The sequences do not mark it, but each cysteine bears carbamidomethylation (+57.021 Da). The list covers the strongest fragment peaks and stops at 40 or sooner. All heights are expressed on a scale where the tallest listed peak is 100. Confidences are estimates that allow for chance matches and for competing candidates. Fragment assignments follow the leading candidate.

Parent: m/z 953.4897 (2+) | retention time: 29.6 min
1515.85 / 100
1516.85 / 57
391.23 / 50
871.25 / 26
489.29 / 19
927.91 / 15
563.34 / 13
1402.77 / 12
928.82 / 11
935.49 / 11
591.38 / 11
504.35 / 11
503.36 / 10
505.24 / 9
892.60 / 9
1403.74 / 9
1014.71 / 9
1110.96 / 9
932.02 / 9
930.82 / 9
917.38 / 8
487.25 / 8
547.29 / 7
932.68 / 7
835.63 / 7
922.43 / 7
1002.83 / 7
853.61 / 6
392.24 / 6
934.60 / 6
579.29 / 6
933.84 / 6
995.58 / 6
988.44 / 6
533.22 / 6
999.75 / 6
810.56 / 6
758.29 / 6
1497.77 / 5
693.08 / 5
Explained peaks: y4 at 391.23; y4+i at 392.24; y5 at 504.35; b8 at 810.56; y9 at 892.60; b10 at 1014.71; b14 at 1402.77; b14+i at 1403.74; b15-H2O at 1497.77; b15 at 1515.85; b15+i at 1516.85
ID: IIGLDQVAGM[+15.9949]SETALPGAF (prob. 60%); alternatively another sequence or form (prob. 40%)

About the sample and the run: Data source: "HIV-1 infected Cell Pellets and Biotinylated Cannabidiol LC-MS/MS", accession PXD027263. Derived from Homo sapiens. Sample conditions: strain: U1 (HIV-1 infected promonocytic cell line); material: cell lysate, PMA-differentiated monocyte-derived macrophages; treatment: biotinylated cannabidiol bait; extract: streptavidin pull-down, low salt wash (TNE50 + 0.1% NP40). Enzymatic digestion was performed using trypsin. Setup: Orbitrap Fusion, CID. Expect fragment mass errors of up to 0.5 m/z.